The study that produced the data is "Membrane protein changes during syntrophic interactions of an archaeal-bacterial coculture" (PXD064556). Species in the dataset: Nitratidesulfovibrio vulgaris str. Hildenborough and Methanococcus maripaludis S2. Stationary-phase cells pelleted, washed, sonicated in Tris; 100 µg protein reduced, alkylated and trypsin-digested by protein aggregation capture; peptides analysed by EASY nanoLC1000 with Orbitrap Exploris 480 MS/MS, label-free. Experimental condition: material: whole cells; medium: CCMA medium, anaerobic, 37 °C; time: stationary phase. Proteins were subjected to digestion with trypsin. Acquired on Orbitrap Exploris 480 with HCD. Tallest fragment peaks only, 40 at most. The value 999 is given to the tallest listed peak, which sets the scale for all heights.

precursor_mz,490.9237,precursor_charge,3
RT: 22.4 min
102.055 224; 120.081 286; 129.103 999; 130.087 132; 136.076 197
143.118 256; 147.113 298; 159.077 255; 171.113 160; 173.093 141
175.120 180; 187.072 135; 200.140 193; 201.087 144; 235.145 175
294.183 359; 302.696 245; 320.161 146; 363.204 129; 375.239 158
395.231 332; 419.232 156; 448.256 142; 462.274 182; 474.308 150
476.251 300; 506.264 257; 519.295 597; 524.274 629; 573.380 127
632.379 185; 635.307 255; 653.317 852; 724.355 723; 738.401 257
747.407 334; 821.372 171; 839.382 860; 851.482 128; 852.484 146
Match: AKYVGLDAEETFK
Confidence: 99%
Alternatives: none close
Calculated mass: 1469.7402 Da
Error: +6.2 ppm
Share of listed intensity explained: 83%
Bond coverage: 11 of 12
Protein match: A-type ATP synthase subunit C (atpC, Q6LYE9)
Protein positions: 151-163
Taxon: Methanococcus maripaludis
Order not shown by the fragments: A1-K2
Fragment assignments: immonium E = 102.055, immonium F = 120.081, y1-18 = 129.103, y1-17 = 130.087, immonium Y = 136.076, int(GL-28) = 143.118, y1 = 147.113, int(DA-28) = 159.077, int(GL) = 171.113, int(AE-28) = 173.093, int(DA) = 187.072, b2 = 200.140, int(AE) = 201.087, y2 = 294.183, int(YVG) = 320.161, b3 = 363.204, y3 = 395.231, int(KYVG) = 448.256, b4 = 462.274, y4-18 = 506.264, b5 = 519.295, y4 = 524.274, b6 = 632.379, y5-18 = 635.307, y5 = 653.317, y6 = 724.355, b7 = 747.407, y7-18 = 821.372, y7 = 839.382